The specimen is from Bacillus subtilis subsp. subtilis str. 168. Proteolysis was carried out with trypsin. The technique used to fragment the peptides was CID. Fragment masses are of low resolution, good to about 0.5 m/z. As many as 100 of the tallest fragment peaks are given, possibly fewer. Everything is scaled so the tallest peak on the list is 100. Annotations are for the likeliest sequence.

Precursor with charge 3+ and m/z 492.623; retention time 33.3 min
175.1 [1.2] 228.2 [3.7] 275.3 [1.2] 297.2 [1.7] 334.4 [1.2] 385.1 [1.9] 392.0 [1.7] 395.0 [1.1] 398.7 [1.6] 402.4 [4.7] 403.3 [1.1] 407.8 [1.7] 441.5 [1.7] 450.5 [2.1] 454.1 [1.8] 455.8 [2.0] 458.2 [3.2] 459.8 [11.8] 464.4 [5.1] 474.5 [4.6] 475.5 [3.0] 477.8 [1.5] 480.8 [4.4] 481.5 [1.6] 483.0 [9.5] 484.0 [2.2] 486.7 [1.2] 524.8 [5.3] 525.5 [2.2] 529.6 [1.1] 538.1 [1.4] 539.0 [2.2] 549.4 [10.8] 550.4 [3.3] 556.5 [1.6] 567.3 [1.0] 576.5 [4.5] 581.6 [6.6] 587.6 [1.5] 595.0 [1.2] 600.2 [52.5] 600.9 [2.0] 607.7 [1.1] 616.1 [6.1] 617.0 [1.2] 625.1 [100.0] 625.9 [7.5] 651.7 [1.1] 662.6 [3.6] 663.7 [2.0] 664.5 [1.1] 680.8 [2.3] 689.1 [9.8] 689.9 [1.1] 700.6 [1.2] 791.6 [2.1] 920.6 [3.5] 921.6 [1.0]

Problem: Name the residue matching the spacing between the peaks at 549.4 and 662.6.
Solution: Gap of 113.2 observed, consistent with residue mass 113.1 for leucine or isoleucine (L/I).

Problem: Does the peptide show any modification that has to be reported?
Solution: Modifications to report: none.

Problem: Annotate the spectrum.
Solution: 228.2 is b2, 402.4 is y3, 403.3 is y3 13C, 459.8 is y11 3+, 464.4 is b8 2+, 524.8 is y8 2+, 549.4 is y4, 550.4 is y4 13C, 581.6 is y9 2+, 616.1 is y10-H2O 2+, 625.1 is y10 2+, 662.6 is y5, 663.7 is y5 13C, 689.1 is y11 2+, 791.6 is y6, 920.6 is y7, 921.6 is y7 13C

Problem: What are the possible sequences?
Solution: {"VKSLKEELFNLR": "confident, 99%"}

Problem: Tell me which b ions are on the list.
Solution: b2 and b8.

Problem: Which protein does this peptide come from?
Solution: Large ribosomal subunit protein uL29 (rpmC, P12873), residues 18 to 29.